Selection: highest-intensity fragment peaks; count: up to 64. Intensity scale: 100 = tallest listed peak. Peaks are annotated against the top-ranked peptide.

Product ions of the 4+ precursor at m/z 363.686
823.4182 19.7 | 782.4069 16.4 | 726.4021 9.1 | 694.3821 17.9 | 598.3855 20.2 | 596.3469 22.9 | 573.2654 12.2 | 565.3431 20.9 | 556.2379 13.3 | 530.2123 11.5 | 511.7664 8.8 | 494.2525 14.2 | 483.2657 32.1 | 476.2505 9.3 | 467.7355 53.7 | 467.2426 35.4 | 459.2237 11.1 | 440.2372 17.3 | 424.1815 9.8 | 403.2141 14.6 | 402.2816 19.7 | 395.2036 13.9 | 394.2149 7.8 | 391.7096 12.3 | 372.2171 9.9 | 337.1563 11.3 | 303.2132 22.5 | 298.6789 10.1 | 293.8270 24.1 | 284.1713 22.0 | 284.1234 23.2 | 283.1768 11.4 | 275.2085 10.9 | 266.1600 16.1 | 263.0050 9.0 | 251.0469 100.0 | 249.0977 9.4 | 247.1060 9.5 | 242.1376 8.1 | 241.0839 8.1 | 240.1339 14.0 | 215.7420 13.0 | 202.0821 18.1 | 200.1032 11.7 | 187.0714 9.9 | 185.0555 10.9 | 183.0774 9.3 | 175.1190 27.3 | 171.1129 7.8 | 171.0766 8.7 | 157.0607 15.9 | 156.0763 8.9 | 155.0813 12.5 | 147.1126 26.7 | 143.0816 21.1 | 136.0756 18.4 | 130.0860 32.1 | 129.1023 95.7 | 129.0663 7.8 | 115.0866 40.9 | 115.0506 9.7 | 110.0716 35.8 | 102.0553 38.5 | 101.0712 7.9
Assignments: 101.07 -> immonium Q, 102.06 -> immonium E, 110.07 -> immonium H, 129.10 -> y1-H2O, 130.09 -> y1-NH3, 147.11 -> y1, 185.06 -> b2-NH3, 202.08 -> b2, 242.14 -> y4++, 266.16 -> y2-H2O, 284.12 -> int(PGE), 284.17 -> y2, 293.83 -> y8+++, 298.68 -> y5++, 391.71 -> y7++, 395.20 -> y3-NH3, 440.24 -> y8++, 459.22 -> b4, 483.27 -> y4, 556.24 -> b5-NH3, 573.27 -> b5, 596.35 -> y5, 782.41 -> y7
Suggested sequence: SNEKNPGELAQHK [99%]
Modified residues: none | Molecular formula: C60H98N20O22 | Theoretical neutral mass: 1450.7165 Da | Bond coverage: 8 of 12 | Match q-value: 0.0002 | From protein: Supervillin (SVIL, O95425) | Location: 1688-1700 | Protein's organism: Homo sapiens | Observed mass: 1450.715 Da

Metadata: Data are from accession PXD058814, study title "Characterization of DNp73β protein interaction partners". The sample material stems from Homo sapiens. Digestion: trypsin. Note that the data were acquired on Q Exactive HF with HCD fragmentation.